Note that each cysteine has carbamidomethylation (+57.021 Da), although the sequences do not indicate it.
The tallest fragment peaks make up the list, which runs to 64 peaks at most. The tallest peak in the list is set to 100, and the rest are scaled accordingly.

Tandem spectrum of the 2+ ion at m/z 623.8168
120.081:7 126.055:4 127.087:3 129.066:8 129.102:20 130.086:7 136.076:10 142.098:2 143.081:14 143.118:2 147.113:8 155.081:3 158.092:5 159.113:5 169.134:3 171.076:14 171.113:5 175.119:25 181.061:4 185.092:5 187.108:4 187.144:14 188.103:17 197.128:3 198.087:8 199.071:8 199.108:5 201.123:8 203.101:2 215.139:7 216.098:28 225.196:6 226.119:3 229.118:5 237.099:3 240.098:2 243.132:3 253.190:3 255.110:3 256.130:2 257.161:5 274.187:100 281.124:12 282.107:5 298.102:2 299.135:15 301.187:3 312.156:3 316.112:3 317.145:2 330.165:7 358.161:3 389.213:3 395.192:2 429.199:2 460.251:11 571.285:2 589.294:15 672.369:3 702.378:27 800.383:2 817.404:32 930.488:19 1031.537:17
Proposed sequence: NTTLDIEADVR, probability 99%
PTMs: none; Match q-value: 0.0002; From protein: Uncharacterized protein (TDE_2708, Q73J68); Location: 477-487; Protein's organism: Treponema denticola
Peak assignments:
  175.119 y1+
  274.187 y2+
  389.213 y3+
  460.251 y4+
  589.294 y5+
  702.378 y6+
  817.404 y7+
  930.488 y8+
  1031.537 y9+
  216.098 b2+
  317.145 b3+
  158.092 y1-NH3+
  257.161 y2-NH3+
  571.285 y5-H2O+
  800.383 y7-NH3+
  198.087 b2-H2O+
  199.071 b2-NH3+
  299.135 b3-H2O+
  188.103 a2+
  185.092 internal TT-H2O
  187.144 internal TL-CO
  197.128 internal TL-H2O
  201.123 internal LD-CO
  203.101 internal TT
  215.139 internal TL
  229.118 internal LD
  243.132 internal IE
  298.102 internal EAD-H2O
  312.156 internal TLD-H2O
  316.112 internal EAD
  330.165 internal TLD
  358.161 internal DIE
  429.199 internal DIEA

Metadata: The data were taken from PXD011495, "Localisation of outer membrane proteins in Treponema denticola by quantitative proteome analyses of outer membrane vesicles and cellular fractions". Species of origin: Treponema denticola ATCC 35405. The sample: strain: ATCC 35405. The enzyme used for digestion was trypsin. Source instrument: Q Exactive.